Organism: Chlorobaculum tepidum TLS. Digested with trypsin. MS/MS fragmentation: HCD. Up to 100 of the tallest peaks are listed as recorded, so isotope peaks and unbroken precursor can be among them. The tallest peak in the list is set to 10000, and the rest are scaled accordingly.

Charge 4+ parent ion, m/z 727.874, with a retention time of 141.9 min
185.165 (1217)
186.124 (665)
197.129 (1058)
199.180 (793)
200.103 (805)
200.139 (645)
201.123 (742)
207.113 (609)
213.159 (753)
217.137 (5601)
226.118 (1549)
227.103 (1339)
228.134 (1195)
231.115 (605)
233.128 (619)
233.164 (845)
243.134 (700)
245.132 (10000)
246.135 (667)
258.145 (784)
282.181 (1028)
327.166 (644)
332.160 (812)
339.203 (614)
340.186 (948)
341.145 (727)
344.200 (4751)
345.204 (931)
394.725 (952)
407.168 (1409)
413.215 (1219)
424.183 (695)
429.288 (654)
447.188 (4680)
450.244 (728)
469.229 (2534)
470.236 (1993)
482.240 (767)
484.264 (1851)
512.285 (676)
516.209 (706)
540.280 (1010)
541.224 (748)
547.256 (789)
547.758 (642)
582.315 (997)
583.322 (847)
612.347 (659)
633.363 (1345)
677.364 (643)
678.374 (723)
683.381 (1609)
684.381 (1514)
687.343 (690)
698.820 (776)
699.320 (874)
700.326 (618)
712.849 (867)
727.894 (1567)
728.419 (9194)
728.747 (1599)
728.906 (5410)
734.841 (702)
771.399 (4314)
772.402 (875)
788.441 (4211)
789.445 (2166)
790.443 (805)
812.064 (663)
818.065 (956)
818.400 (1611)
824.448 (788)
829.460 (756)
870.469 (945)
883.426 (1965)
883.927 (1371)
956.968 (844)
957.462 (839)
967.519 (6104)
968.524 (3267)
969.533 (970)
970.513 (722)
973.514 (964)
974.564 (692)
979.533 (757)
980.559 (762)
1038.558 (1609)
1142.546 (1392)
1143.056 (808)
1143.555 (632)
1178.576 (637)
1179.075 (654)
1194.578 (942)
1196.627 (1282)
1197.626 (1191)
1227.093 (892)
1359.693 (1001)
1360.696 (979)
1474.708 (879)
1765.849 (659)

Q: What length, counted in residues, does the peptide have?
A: Peptide length = 28 residues.

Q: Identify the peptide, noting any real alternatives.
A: LMVLPAGTNVFPGHDYGTAPVSTIGHEK [high]

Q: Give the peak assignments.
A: 185.165 [int(VL-CO)]; 197.129 [int(PV)]; 207.113 [y3++]; 213.159 [int(VL)]; 217.137 [a2+]; 226.118 [int(PAG)]; 231.115 [int(MV)]; 245.132 [b2+]; 246.135 [b2+ isotope]; 258.145 [y2-H2O+]; 282.181 [int(LPA)]; 327.166 [int(PAGT)]; 339.203 [int(LPAG)]; 344.200 [b3+]; 345.204 [b3+ isotope]; 407.168 [int(PGHD)]; 413.215 [y3+]; 484.264 [y9++]; 540.280 [int(PAGTNV)]; 771.399 [y7+]; 772.402 [y7+ isotope]; 818.065 [y24+++]; 818.400 [y24+++ isotope]; 870.469 [y8+]; 883.426 [y17++]; 883.927 [y17++ isotope]; 956.968 [y18++]; 957.462 [y18++ isotope]; 967.519 [y9+]; 968.524 [y9+ isotope]; 969.533 [y9+ 2nd isotope]; 979.533 [b10-NH3+]; 1038.558 [y10+]; 1142.546 [y22++]; 1143.056 [y22++ isotope]; 1143.555 [y22++ 2nd isotope]; 1196.627 [y12+]; 1197.626 [y12+ isotope]; 1359.693 [y13+]; 1360.696 [y13+ isotope]; 1474.708 [y14+]; 1765.849 [y17+]